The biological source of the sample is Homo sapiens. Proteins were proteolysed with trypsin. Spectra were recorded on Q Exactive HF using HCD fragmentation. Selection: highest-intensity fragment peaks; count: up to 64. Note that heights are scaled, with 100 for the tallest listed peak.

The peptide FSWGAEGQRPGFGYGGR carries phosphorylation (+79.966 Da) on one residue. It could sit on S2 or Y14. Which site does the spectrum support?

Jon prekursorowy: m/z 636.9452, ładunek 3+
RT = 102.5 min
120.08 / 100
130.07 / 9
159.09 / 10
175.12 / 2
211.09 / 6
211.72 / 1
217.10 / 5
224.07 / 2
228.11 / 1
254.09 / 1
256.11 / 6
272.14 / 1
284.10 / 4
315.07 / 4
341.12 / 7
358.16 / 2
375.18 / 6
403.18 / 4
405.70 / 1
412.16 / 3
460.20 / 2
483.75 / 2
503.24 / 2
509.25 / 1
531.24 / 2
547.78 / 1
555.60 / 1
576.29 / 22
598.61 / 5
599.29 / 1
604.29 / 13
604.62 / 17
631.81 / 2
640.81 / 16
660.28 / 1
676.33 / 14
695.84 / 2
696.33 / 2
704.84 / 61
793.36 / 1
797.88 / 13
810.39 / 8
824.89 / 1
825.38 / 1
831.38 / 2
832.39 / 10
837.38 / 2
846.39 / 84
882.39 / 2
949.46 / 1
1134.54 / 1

It sits on S2: FS[+79.9663]WGAEGQRPGFGYGGR. The site that agrees with y11++ at 576.29, y12++ at 640.81 and y14++ at 704.84 is S2 and not Y14.

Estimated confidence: 99%
Explained peaks: {"y1": 175.12, "y5": 509.25, "y8": 810.39, "y8++": 405.70, "y9++": 483.75, "y10++": 547.78, "y11++": 576.29, "y12++": 640.81, "y13++": 676.33, "y14++": 704.84, "y15++": 797.88, "b2": 315.07, "y3-NH3": 272.14, "y8-NH3": 793.36, "y9-NH3": 949.46, "y11-NH3": 1134.54, "y12-H2O++": 631.81, "y14-H2O++": 695.84, "y14-NH3++": 696.33, "y16-H3PO4++": 832.39, "b2-H3PO4": 217.10, "b3-H3PO4": 403.18, "b4-H3PO4": 460.20, "b5-H3PO4": 531.24, "b6-H3PO4": 660.28, "precursor-H3PO4+++": 604.29, "imm(F)": 120.08, "imm(W)": 159.09, "precursor-H3PO4+++ 13C": 604.62}